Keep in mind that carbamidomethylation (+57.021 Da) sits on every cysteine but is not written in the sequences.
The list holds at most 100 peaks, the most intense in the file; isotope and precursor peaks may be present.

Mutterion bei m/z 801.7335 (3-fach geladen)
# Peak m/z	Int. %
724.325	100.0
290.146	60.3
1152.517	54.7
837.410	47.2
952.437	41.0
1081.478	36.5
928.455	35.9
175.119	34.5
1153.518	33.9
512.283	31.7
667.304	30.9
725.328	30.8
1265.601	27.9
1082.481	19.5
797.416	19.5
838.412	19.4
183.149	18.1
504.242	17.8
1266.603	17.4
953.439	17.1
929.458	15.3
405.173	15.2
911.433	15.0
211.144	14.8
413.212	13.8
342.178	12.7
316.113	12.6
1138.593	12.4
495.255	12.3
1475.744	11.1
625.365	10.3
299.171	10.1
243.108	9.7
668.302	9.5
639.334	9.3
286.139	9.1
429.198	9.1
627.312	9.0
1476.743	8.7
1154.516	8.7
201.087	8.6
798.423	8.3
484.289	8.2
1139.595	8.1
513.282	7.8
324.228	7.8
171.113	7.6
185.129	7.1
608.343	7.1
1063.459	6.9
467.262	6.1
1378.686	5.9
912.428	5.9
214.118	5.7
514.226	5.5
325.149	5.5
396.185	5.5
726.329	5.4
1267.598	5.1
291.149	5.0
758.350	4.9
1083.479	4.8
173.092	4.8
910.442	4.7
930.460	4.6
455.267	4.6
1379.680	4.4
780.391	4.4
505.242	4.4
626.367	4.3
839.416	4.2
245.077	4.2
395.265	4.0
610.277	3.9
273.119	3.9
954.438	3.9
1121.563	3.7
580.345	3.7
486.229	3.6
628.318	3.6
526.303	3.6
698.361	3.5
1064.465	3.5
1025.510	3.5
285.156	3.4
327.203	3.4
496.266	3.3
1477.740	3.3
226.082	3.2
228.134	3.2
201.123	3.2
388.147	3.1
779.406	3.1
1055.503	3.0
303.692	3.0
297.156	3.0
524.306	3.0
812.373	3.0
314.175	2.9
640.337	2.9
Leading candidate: AVQNVLGDMPIIAEDLGYVDDR
How sure: 0.99
Next best: nothing close
PTMs: none
Molecular formula: C104H167N27O36S
Monoisotopic mass: 2402.1788 Da
Precursor error: -0.0 ppm
Explained intensity: 93%
Backbone bonds with an ion: 19 of 21
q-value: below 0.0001
Protein match: 4-alpha-glucanotransferase (malQ, A0AAX1K2T7)
Location: 330-351
Observed mass: 2402.179 Da
Residues the ladder does not order: A1-V2, G7-D8
Matched peaks: 175.12 = y1 +R, 290.15 = y2 +D, 405.17 = y3 +D, 504.24 = y4 +V, 667.30 = y5 +Y, 724.33 = y6 +G, 837.41 = y7 +L, 952.44 = y8 +D, 1081.48 = y9 +E, 1152.52 = y10 +A, 1265.60 = y11 +I, 1378.69 = y12 +I, 1475.74 = y13 +P, 171.11 = b2 +AV, 299.17 = b3 +Q, 413.21 = b4 +N, 512.28 = b5 +V, 625.37 = b6 +L, 797.42 = b8 +GD, 928.46 = b9 +M, 1025.51 = b10 +P, 1138.59 = b11 +I, 273.12 = y2-17, 388.15 = y3-17, 486.23 = y4-18, 325.15 = y5-18^2, 396.19 = b4-17, 495.26 = b5-17, 608.34 = b6-17, 779.41 = b8-18, 780.39 = b8-17, 910.44 = b9-18, 911.43 = b9-17, 1121.56 = b11-17, 484.29 = a5, 173.09 = int AE-28, 183.15 = int PI-28, 185.13 = int IA, 201.09 = int AE, 211.14 = int PI, 214.12 = int NV, 228.13 = int VQ, 243.11 = int QN, 245.08 = int ED, 286.14 = int LGD, 316.11 = int AED, 324.23 = int PII, 327.20 = int NVL, 342.18 = int VQN, 395.27 = int PIIA, 429.20 = int IAED, 455.27 = int MPII, 524.31 = int PIIAE, 639.33 = int PIIAED, 291.15 = y2 iso1, 505.24 = y4 iso1, 513.28 = b5 iso1, 626.37 = b6 iso1, 640.34 = int PIIAED iso1, 668.30 = y5 iso1, 725.33 = y6 iso1, 726.33 = y6 iso2, 798.42 = b8 iso1, 838.41 = y7 iso1, 839.42 = y7 iso2, 929.46 = b9 iso1, 930.46 = b9 iso2, 953.44 = y8 iso1, 954.44 = y8 iso2, 1082.48 = y9 iso1, 1083.48 = y9 iso2, 1139.60 = b11 iso1, 1153.52 = y10 iso1, 1154.52 = y10 iso2, 1266.60 = y11 iso1, 1267.60 = y11 iso2, 1379.68 = y12 iso1, 1476.74 = y13 iso1, 1477.74 = y13 iso2

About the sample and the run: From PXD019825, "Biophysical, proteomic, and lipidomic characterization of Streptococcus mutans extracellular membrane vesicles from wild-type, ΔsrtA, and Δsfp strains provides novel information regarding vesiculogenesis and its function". Organism: Streptococcus mutans serotype C. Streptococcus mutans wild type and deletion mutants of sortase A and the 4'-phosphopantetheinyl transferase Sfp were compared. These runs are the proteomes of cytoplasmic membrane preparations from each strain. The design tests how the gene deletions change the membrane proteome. Conditions of this sample: material: cytoplasmic membrane; medium: Terleckyj defined medium; genotype: wild type. The digest was prepared with trypsin. The experiment used Q Exactive HF as its mass spectrometer.